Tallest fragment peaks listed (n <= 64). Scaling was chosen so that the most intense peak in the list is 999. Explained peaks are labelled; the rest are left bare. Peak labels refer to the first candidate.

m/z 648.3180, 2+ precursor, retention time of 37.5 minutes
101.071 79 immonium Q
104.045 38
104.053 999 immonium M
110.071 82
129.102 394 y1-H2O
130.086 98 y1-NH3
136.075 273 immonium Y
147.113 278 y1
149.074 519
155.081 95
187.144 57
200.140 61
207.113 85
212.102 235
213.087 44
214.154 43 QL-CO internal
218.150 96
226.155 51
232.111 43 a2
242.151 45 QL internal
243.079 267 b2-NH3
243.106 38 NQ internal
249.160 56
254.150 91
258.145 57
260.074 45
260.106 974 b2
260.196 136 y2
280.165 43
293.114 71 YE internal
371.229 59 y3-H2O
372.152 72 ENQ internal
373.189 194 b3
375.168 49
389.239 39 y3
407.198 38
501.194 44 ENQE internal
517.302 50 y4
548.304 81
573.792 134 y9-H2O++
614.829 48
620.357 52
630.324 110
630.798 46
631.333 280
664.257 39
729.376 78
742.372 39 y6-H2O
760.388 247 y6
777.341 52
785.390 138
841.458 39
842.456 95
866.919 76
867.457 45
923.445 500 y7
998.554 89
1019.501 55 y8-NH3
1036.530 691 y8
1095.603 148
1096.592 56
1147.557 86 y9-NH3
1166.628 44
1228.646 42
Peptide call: MQLYENQEIK
Estimated confidence: 0.99
Monoisotopic mass: 1294.6227 Da; Intensity explained: 64%; Bond coverage: 7 of 9; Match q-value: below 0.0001; Observed mass: 1294.621 Da; Residues whose order the peaks leave open: M1-Q2, E5-N6

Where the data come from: Source species: Maribacter sp. MAR_2009_72. Sample conditions: strain: MAR_2009_72 (DSM 29384); material: cells; medium: HaHa_100V with 0.3 g/L casamino acids; treatment: galactose; dose: 2 g/L; time: harvest at OD600 0.25. The proteins were cleaved with trypsin. Note that the data were acquired on Q Exactive HF with HCD fragmentation.